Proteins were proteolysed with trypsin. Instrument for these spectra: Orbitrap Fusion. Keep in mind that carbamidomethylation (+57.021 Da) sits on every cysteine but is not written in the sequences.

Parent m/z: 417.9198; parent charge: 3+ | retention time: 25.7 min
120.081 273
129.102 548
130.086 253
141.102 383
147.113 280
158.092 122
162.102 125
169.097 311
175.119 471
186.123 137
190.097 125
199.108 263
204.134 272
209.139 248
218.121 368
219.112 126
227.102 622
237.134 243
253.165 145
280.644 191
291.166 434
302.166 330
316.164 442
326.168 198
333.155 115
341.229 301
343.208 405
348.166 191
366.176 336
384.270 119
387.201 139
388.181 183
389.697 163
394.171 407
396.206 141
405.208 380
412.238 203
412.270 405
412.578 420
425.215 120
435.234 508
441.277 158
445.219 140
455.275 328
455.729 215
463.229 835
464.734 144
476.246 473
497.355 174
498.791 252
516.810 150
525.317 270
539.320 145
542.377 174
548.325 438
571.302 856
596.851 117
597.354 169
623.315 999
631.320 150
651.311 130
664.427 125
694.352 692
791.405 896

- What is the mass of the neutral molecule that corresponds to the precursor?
  Evaluating 3 × (m/z − 1.00728) gives 1250.738 Da.

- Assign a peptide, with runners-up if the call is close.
  * RVGVIRPMPAR (prob. 99%)

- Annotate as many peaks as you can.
  571.30: y5 | 175.12: y1 | 548.33: y10^2 | 343.21: y3 | 412.27: b4 | 455.28: b8^2 | 341.23: b6^2 | 120.08: b2-NH3^2 | 498.79: y9^2 | 539.32: b10^2 | 664.43: b6-NH3 | 158.09: y1-NH3 | 384.27: a4
Probably mixed in: PEVHPAFANSGK/3 at m/z 418.55, with 147.11: y1 | 204.13: y2 | 227.10: b2 | 291.17: y3 | 326.17: b3 | 405.21: y4 | 463.23: b4 | 476.25: y5 | 623.32: y6 | 631.32: b6 | 694.35: y7 | 791.41: y8